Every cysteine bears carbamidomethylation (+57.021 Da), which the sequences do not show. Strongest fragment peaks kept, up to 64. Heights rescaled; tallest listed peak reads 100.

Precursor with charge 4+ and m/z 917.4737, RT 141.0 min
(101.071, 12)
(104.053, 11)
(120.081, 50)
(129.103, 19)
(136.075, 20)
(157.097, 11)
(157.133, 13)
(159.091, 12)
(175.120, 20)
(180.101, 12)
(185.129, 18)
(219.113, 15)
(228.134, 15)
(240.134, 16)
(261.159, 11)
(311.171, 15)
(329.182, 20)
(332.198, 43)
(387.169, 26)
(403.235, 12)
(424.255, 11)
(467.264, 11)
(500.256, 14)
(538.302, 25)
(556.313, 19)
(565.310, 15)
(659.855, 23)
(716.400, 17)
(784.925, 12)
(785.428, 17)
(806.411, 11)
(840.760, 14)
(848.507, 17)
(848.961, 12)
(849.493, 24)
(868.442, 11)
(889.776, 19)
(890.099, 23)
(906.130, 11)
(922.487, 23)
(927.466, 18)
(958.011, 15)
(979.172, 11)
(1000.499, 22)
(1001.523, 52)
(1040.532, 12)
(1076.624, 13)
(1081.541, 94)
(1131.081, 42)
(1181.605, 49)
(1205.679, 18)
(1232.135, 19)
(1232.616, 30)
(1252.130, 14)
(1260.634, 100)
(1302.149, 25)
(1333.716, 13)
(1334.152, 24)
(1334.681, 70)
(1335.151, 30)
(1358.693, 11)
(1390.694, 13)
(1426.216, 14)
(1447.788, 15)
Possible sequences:
* GAVGSLALFALM(+15.99)GTTVCSAFQHLGWIRPGLGYGSR | almost certain, 99%
Chemical formula: C165H256N46O45S2
Precursor mass error: +1.6 ppm
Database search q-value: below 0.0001
Protein: Glutathione S-transferase 3, mitochondrial (Mgst3, Q9CPU4)
Protein positions: 115-149
Protein's organism: Mus musculus
Neutral mass: 3665.866 Da
Order taken from the database: G1-V3, G4-A7, L8-F9, G24-W25, I26-R27, P28-S34
Matched peaks:
175.120,y1
806.411,y8
538.302,y10^2+
659.855,y12^2+
716.400,y13^2+
784.925,y14^2+
848.961,y15^2+
922.487,y16^2+
958.011,y17^2+
1001.523,y18^2+
1081.541,y19^2+
1131.081,y20^2+
1181.605,y21^2+
1232.135,y22^2+
1260.634,y23^2+
840.760,y23^3+
1334.152,y24^2+
889.776,y24^3+
1390.694,y25^2+
927.466,y25^3+
1426.216,y26^2+
228.134,b3
556.313,b7
1252.130,y23-17^2+
1302.149,y24-64^2+
1358.693,y25-64^2+
467.264,b6-18
101.071,a2
129.103,VG-28 internal
157.097,VG internal
157.133,LA-28 internal
185.129,LA internal
219.113,FA internal
261.159,LF internal
329.182,GSLA internal
332.198,ALF internal
403.235,ALFA internal
104.053,imm(M)
120.081,imm(F)
136.075,imm(Y)
159.091,imm(W)
785.428,y14^2+ 13C

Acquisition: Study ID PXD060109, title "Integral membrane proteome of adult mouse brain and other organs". The sample originates from Mus musculus. Recorded for this sample: genotype: wild type; material: skeletal muscle; extract: integral membrane fraction (carbonate-extracted); time: adult. The protein sample was treated with trypsin for digestion.